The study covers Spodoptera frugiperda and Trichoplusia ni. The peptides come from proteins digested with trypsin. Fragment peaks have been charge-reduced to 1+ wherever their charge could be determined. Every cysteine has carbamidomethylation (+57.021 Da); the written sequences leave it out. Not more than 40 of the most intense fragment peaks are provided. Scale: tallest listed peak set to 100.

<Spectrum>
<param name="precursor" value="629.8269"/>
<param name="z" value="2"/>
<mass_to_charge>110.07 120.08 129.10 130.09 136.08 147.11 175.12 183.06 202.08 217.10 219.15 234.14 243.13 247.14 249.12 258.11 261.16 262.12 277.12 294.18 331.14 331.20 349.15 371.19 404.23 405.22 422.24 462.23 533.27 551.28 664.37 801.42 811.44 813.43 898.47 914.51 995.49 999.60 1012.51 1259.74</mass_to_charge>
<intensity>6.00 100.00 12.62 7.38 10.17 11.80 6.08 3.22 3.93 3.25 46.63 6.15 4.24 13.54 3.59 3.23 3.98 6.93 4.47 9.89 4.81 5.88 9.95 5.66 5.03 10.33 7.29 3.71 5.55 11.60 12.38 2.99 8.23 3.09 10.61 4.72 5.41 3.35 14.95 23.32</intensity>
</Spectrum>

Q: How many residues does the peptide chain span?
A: Number of residues: 10.

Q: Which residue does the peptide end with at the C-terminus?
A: That is lysine (K).

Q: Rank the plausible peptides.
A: VFNSFLEQFK (near certain)

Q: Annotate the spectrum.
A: 120.08 = imm. F | 129.10 = y1-H2O | 130.09 = y1-NH3 | 147.11 = y1 | 202.08 = internal-NS | 219.15 = a2 | 243.13 = internal-LE | 247.14 = b2 | 261.16 = internal-FL | 262.12 = internal-FN | 294.18 = y2 | 331.14 = internal-FNS-H2O | 349.15 = internal-FNS | 371.19 = internal-LEQ | 404.23 = y3-H2O | 405.22 = y3-NH3 | 422.24 = y3 | 462.23 = internal-NSFL | 533.27 = y4-H2O | 551.28 = y4 | 664.37 = y5 | 811.44 = y6 | 898.47 = y7 | 995.49 = y8-NH3 | 1012.51 = y8

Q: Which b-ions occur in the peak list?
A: b2.

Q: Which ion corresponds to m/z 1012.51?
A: The peak at m/z 1012.51 is the ion y8, which here means the last 8 residues (NSFLEQFK), charge 1+.

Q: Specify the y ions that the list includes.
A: y1, y2, y3, y4, y5, y6, y7 and y8.

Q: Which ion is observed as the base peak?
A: The signal at m/z 120.08 corresponds to imm. F, namely the immonium ion of phenylalanine.